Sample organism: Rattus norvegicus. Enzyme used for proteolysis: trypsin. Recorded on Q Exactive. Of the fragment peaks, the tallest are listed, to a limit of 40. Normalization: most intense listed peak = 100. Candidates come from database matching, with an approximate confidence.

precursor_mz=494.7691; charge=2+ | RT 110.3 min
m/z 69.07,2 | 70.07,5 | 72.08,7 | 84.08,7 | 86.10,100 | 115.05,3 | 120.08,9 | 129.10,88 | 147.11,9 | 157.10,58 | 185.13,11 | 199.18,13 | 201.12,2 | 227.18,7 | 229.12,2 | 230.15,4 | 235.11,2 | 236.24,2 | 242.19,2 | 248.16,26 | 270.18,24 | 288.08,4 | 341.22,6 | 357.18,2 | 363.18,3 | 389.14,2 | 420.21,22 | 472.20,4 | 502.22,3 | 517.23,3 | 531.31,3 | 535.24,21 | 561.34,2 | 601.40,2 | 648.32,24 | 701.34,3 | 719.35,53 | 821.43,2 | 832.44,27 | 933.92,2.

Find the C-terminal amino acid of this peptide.
Lysine, i.e. K.

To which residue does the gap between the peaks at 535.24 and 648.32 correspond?
The two peaks differ by 113.08; this matches leucine or isoleucine (L/I), residue mass 113.08.

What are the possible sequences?
[+43.0058]-IIALDGDTK - fairly confident, 85%

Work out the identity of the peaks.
{"147.11": "y1", "248.16": "y2", "363.18": "y3", "420.21": "y4", "535.24": "y5", "648.32": "y6", "719.35": "y7", "832.44": "y8", "157.10": "b1", "270.18": "b2", "341.22": "b3", "230.15": "y2-H2O", "517.23": "y5-H2O", "701.34": "y7-H2O", "129.10": "a1", "242.19": "a2", "185.13": "internal IA", "201.12": "internal LD-CO", "229.12": "internal LD", "288.08": "internal DGD", "357.18": "internal ALDG", "84.08": "imm K-NH3", "86.10": "imm L/I"}

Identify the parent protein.
Transketolase (Tkt, P50137), residues 335 to 343.

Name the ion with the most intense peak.
At m/z 86.10 the ion is imm L/I, which denotes the immonium ion of leucine or isoleucine.

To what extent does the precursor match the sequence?
m/z (calc) = 494.7691; error = 0.0 ppm.